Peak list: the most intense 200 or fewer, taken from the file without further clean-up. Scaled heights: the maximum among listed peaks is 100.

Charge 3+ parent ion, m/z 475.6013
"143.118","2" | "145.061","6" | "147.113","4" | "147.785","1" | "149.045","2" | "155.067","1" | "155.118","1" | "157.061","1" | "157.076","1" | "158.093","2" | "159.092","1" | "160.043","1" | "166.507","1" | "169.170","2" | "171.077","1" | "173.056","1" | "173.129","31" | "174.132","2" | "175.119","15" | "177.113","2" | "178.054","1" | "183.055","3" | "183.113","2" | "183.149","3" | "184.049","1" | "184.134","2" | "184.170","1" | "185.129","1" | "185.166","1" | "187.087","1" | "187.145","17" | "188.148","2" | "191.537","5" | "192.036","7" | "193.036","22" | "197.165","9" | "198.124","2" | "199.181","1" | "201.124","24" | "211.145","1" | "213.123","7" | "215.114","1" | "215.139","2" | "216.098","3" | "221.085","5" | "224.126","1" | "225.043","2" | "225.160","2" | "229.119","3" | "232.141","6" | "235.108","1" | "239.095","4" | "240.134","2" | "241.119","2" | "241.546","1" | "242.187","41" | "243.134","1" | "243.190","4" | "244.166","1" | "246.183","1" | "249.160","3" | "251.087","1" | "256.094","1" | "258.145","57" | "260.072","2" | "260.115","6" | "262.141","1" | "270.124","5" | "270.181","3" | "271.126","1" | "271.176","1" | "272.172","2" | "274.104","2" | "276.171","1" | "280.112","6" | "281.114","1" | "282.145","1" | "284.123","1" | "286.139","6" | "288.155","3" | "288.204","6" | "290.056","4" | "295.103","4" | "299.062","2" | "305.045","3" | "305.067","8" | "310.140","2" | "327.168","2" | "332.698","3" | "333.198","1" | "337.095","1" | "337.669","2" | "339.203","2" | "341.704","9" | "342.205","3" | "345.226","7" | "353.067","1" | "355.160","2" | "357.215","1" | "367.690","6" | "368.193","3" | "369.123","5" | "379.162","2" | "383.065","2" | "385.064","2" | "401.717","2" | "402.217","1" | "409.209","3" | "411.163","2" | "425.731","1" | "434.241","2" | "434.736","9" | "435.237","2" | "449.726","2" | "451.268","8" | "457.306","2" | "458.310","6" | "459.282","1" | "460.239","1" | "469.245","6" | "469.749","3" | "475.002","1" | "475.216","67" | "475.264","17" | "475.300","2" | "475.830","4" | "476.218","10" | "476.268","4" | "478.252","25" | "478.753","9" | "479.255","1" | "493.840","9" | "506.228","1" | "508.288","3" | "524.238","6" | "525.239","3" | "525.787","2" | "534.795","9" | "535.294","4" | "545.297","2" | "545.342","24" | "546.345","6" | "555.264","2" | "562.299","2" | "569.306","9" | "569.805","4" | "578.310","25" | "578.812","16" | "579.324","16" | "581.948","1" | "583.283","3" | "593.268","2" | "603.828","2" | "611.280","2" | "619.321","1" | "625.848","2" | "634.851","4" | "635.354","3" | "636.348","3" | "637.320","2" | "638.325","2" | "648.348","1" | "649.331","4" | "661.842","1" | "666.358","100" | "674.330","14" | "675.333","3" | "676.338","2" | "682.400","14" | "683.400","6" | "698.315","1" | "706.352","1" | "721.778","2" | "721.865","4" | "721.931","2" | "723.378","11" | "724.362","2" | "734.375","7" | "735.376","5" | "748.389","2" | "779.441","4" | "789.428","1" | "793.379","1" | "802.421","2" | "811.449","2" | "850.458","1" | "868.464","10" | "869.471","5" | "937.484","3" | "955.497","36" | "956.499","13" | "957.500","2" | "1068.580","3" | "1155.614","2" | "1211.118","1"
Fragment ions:
| m/z | ion |
|---|---|
| 175.12 | y1 +R |
| 232.14 | y2 +G |
| 345.23 | y3 +I |
| 458.31 | y4 +I |
| 545.34 | y5 +S |
| 682.40 | y6 +H |
| 341.70 | y6^2 |
| 811.45 | y7 +E |
| 868.46 | y8 +G |
| 434.74 | y8^2 |
| 955.50 | y9 +S |
| 478.25 | y9^2 |
| 1068.58 | y10 +L |
| 534.80 | y10^2 |
| 1155.61 | y11 +S |
| 578.31 | y11^2 |
| 634.85 | y12^2 +I |
| 270.18 | b2 +(cam)-VI |
| 357.22 | b3 +S |
| 625.85 | b12^2 |
| 158.09 | y1-NH3 |
| 215.11 | y2-NH3 |
| 332.70 | y6-H2O^2 |
| 850.46 | y8-H2O |
| 425.73 | y8-H2O^2 |
| 937.48 | y9-H2O |
| 469.25 | y9-H2O^2 |
| 525.79 | y10-H2O^2 |
| 569.31 | y11-H2O^2 |
| 339.20 | b3-H2O |
| 242.19 | a2 |
| 240.13 | internal LSG-H2O |
| 256.09 | internal SGE-H2O |
| 258.15 | internal LSG |
| 274.10 | internal SGE |
| 288.16 | internal SLS |
| 411.16 | internal SGEH |
| 451.27 | internal HSII |
| 243.19 | a2+i |
| 333.20 | y6-H2O^2+i |
| 342.21 | y6^2+i |
| 435.24 | y8^2+i |
| 469.75 | y9-H2O^2+i |
| 478.75 | y9^2+i |
| 479.26 | y9^2+2i |
| 535.29 | y10^2+i |
| 546.35 | y5+i |
| 569.81 | y11-H2O^2+i |
| 578.81 | y11^2+i |
| 635.35 | y12^2+i |
| 683.40 | y6+i |
| 869.47 | y8+i |
| 956.50 | y9+i |
| 957.50 | y9+2i |
Top hit: (cam)-VISLSGEHSIIGR (highly likely, 85%)
Elemental formula: C61H105N19O20
Precursor mass error: +2.6 ppm
Explained intensity: 40%
Cleavages seen: 12 of 12
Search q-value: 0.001
Protein match: Superoxide dismutase [Cu-Zn] (Sod1, P08228)
Species: Mus musculus
Neutral mass: 1423.782 Da

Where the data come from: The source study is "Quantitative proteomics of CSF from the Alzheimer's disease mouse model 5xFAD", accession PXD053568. The sample under study is from Mus musculus. Sample conditions: material: cerebrospinal fluid. enzyme=trypsin. MS/MS on Q Exactive HF, fragmentation by HCD.